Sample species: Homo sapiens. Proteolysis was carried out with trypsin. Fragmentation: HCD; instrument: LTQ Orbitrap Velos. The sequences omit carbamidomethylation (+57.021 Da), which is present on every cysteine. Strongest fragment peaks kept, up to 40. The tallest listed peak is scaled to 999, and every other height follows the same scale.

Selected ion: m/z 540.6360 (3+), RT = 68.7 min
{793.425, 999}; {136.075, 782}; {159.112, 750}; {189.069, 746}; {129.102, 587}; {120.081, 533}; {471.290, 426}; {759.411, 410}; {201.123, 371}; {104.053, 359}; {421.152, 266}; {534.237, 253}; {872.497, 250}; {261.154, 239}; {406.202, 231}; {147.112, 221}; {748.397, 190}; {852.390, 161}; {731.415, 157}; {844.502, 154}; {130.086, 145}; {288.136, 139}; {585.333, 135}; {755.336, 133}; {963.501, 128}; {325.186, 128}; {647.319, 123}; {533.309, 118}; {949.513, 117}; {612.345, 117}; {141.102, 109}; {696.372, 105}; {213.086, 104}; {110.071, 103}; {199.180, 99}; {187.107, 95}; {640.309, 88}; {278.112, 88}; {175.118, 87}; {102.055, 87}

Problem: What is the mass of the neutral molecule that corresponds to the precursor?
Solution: 1618.886 Da, where the mass equals 3 times (m/z − 1.00728).

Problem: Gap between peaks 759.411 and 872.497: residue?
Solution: The spacing comes out at 113.086. That corresponds to leucine or isoleucine (L/I), residue mass 113.084.

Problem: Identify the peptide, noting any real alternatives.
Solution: SVTRPAFLYNPLNK (confidence 0.99)

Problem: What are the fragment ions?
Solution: 120.081 is imm F, 129.102 is y1-H2O+, 130.086 is y1-NH3+, 136.075 is imm Y, 147.112 is y1+, 159.112 is a2+, 187.107 is b2+, 201.123 is internal-VT, 261.154 is y2+, 278.112 is internal-YN, 325.186 is internal-NPL, 471.290 is y4+, 585.333 is y5+, 612.345 is b6+, 731.415 is a7+, 748.397 is y6+, 759.411 is b7+, 844.502 is a8+, 872.497 is b8+